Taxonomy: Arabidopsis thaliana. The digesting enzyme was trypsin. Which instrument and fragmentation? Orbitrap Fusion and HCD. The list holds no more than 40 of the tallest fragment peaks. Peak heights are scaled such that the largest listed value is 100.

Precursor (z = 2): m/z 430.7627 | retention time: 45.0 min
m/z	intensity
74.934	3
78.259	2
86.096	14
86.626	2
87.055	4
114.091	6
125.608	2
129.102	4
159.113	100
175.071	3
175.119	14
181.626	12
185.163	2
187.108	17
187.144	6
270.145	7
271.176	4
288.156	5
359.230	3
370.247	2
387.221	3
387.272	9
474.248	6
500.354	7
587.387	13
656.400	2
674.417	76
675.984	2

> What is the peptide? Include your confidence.
1) SVSSIVLR: near certain, 99%

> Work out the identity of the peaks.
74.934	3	unknown
78.259	2	unknown
86.096	14	imm L/I
86.626	2	unknown
87.055	4	unknown
114.091	6	unknown
125.608	2	unknown
129.102	4	unknown
159.113	100	a2
175.071	3	internal SS
175.119	14	y1
181.626	12	unknown
185.163	2	unknown
187.108	17	b2
187.144	6	unknown
270.145	7	internal SSI-18
271.176	4	y2-17
288.156	5	internal SSI
359.230	3	unknown
370.247	2	y3-17
387.221	3	internal VSSI
387.272	9	y3
474.248	6	unknown
500.354	7	y4
587.387	13	y5
656.400	2	y6-18
674.417	76	y6
675.984	2	unknown